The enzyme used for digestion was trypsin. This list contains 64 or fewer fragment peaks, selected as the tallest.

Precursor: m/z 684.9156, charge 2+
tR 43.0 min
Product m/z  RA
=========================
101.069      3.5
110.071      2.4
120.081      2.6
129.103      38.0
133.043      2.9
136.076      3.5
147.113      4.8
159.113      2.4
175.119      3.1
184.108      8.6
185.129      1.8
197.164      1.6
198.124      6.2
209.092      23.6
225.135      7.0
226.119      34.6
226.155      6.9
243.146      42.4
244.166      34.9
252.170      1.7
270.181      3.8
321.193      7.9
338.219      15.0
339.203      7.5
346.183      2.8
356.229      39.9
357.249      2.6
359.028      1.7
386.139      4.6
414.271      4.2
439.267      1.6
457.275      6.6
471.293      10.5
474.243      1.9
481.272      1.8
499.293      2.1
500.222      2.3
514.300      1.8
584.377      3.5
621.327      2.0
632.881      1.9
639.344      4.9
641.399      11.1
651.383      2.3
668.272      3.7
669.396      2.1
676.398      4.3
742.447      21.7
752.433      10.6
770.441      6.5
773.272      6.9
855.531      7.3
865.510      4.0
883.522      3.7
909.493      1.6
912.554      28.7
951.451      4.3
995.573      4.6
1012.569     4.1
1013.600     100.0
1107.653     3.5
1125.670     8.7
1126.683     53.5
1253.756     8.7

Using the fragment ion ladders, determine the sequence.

Precursor at m/z 684.9156 and 2+, hence neutral mass 1367.817 Da.

Beginning at water plus a proton (19.018), read the y ions from the C-terminus:
y1 147.113: +128.095 = K
y2 244.166: +97.053 = P
y3 357.249: +113.083 = L/I
y4 414.271: +57.022 = G
y5 471.293: +57.022 = G
y6 584.377: +113.084 = L/I
y7 641.399: +57.022 = G
y8 742.447: +101.048 = T
y9 855.531: +113.084 = L/I
y10 912.554: +57.023 = G
y11 1013.600: +101.046 = T
y12 1126.683: +113.083 = L/I
From: last y ion; to: whole peptide (MH+); difference: 242.14 = perhaps E + L/I, or K + N (order unknown)

The b series goes from the N-terminus, and its starting value is a proton (1.007):
b2 243.146: +242.139 = perhaps E + L/I, or K + N (order unknown)
b3 356.229: +113.083 = L/I
b4 457.275: +101.046 = T
b5 514.300: +57.025 = G
b 1125.670: +611.370 = residues not identified by this step
Going from the last b ion to the whole peptide (MH+ minus water): 225.14 = perhaps K + P (order unknown)

Reading, N- to C-terminus: [242.139]LTGLTGLGGLPK (unresolved stretches are given as masses). Leu and Ile weigh the same, so both are written L.

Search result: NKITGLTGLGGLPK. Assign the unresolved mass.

Gap 242.139 -> NK (242.138)
Peptide mass: 1367.814 Da (calculated).

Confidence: 0.99
Identified fragments: 147.11 y1; 244.17 y2; 357.25 y3; 414.27 y4; 471.29 y5; 584.38 y6; 641.40 y7; 742.45 y8; 855.53 y9; 912.55 y10; 1013.60 y11; 1126.68 y12; 243.15 b2; 356.23 b3; 457.28 b4; 514.30 b5; 1125.67 b12; 129.10 y1-H2O; 226.16 y2-H2O; 225.14 b2-H2O; 226.12 b2-NH3; 338.22 b3-H2O; 339.20 b3-NH3; 439.27 b4-H2O; 1107.65 b12-H2O; 676.40 parent-NH3++